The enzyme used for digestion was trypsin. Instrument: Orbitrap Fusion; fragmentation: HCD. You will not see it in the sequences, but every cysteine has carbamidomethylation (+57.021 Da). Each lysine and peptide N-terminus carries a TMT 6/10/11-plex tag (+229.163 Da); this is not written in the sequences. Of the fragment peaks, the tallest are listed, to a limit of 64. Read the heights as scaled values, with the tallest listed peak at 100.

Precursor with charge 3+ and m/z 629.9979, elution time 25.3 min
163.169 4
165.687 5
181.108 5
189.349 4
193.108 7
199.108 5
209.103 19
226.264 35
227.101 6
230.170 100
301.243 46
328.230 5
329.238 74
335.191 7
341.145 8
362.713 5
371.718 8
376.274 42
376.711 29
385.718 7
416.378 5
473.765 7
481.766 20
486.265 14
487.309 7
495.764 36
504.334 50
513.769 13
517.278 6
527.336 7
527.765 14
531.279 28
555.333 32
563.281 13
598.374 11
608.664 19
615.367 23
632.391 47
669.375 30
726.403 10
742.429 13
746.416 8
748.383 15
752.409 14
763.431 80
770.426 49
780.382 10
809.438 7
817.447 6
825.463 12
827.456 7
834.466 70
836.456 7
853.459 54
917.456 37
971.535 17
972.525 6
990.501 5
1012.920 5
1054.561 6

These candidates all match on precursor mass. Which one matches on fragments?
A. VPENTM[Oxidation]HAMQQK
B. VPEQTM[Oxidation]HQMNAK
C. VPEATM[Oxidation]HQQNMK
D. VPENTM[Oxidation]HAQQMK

Candidate A. Compare the matched b and y ions: 15 for A, 4 for B, 4 for C and 13 for D.

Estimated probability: 0.99
Peaks accounted for:
ion	m/z
y1 +K	376.274
y2 +Q	504.334
y3 +Q	632.391
y4 +M	763.431
y5 +A	834.466
y6 +H	971.535
y6^2+	486.265
y11^2+	780.382
b1 +V	329.238
b3 +PE	555.333
b4 +N	669.375
b5 +T	770.426
b6 +M[Oxidation]	917.456
b7^2+ +H	527.765
b8^2+ +A	563.281
y2-NH3	487.309
y3-NH3	615.367
y4-NH3	746.416
y5-NH3	817.447
y7-CH4SO	1054.561
y11-CH4SO^2+	748.383
b5-H2O	752.409
b6-CH4SO	853.459
a1	301.243
a3	527.336
a5	742.429
prec-CH4SO^3+	608.664
HA-CO internal	181.108
PE-CO internal	199.108
HA internal	209.103
PE internal	227.101
PEN internal	341.145
whole tag	230.170